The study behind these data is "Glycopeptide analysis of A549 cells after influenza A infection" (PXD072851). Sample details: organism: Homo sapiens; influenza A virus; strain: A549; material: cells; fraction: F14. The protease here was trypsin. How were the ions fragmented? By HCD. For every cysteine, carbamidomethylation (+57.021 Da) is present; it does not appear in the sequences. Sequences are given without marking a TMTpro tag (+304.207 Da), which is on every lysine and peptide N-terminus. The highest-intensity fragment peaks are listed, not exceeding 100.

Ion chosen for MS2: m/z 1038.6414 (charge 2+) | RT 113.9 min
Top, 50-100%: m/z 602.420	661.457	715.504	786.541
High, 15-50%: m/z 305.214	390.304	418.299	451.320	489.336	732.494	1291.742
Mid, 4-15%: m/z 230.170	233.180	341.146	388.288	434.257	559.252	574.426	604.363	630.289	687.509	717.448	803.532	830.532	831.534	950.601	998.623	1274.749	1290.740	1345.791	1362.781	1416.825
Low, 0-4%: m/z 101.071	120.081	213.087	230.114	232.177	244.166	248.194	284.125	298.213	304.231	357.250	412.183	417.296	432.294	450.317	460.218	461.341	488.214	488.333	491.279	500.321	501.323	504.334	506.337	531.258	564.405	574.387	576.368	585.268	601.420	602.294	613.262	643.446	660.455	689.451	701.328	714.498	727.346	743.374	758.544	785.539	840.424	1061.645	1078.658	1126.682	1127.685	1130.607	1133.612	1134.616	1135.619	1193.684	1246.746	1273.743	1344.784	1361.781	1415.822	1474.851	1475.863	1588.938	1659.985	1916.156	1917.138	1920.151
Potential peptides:
#1 IALLAPDQFAAPLK (0.99)
Molecular formula: C86[13C]14H164N18[15N]4O24 | Calculated mass: 2075.2640 Da | Backbone bonds with an ion: 13 of 13 | Observed mass: 2075.268 Da | Cleavage: one end was not made by the enzyme
Explained peaks: immonium Q at 101.071 | immonium F at 120.081 | internal-PD at 213.087 | internal-APD at 284.125 | internal-ALL at 298.213 | intact tag at 305.214 | internal-PDQ at 341.146 | a1 at 390.304 | internal-APDQ at 412.183 | b1 at 418.299 | y1 at 451.320 | a2 at 461.341 | internal-PDQF at 488.214 | b2 at 489.336 | internal-PDQFA at 559.252 | y2 at 564.405 | a3 at 574.426 | b3 at 602.420 | internal-PDQFAA at 630.289 | y3-18 at 643.446 | y3 at 661.457 | a4 at 687.509 | b4 at 715.504 | y4 at 732.494 | a5 at 758.544 | b5 at 786.541 | y5 at 803.532 | y6 at 950.601 | b7 at 998.623 | y7 at 1078.658 | b8 at 1126.682 | b8+i at 1127.685 | y8 at 1193.684 | b9 at 1273.743 | b9+i at 1274.749 | y9 at 1290.740 | y9+i at 1291.742 | b10 at 1344.784 | b10+i at 1345.791 | y10 at 1361.781 | b11 at 1415.822 | y11 at 1474.851